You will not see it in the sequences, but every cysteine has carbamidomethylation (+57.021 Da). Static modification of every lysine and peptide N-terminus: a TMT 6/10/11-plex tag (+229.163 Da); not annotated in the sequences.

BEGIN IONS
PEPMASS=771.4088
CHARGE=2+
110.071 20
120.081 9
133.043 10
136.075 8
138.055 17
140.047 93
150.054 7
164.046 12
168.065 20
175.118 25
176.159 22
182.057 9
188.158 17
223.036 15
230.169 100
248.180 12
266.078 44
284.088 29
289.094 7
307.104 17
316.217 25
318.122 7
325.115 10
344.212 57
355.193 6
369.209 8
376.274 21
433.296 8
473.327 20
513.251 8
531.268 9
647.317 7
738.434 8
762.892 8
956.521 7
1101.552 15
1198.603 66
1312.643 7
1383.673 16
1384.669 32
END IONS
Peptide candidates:
  NPPSLLCPVCR: 99%
Mods: only the fixed ones
Molecular formula: C63[13C]4H113N18[15N]O18S2
Theoretical neutral mass: 1540.8057 Da
Share of listed intensity explained: 39%
Cleavages seen: 5 of 10
From protein: RING-type domain-containing protein (NEMVEDRAFT_v1g18413, A7STB0)
Organism: Nematostella vectensis
Stretches of unproven order: P3-L5, L6-C7, P8-C10
Assigned peaks: immonium C(cam) (133.04), y1 (175.12), whole tag (230.17), a1 (316.22), y2-NH3 (318.12), b1 (344.21), y4 (531.27), b5 (738.43), precursor-NH3 2+ (762.89), y9 (1101.55), y10 (1198.60)

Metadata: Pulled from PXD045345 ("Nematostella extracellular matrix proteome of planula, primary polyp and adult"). Species sampled: Nematostella vectensis. The peptides result from digestion with trypsin. Spectrometer: Q Exactive.